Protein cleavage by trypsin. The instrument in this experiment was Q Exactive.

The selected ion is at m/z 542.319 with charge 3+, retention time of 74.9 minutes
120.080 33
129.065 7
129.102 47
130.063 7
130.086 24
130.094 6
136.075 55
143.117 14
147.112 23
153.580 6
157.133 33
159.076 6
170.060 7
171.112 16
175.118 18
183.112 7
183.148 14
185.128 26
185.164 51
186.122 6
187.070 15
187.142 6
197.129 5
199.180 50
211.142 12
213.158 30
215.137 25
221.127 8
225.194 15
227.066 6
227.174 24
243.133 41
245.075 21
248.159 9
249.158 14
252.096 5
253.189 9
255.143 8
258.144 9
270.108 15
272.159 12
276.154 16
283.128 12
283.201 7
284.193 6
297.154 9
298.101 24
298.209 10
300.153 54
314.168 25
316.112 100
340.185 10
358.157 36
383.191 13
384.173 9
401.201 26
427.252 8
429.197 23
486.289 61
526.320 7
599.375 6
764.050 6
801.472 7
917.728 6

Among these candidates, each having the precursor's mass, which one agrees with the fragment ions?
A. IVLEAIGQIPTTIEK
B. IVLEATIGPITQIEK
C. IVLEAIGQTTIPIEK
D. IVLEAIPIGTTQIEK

Candidate C. A count of matched b and y ions gives 5 for A, 4 for B, 7 for C and 4 for D.

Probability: 99%
Matched peaks: y1+ (147.112) | y2+ (276.154) | y4+ (486.289) | y5+ (599.375) | y7+ (801.472) | b2+ (213.158) | b5+ (526.320) | y1-H2O+ (129.102) | y1-NH3+ (130.086) | y2-H2O+ (258.144) | a2+ (185.164)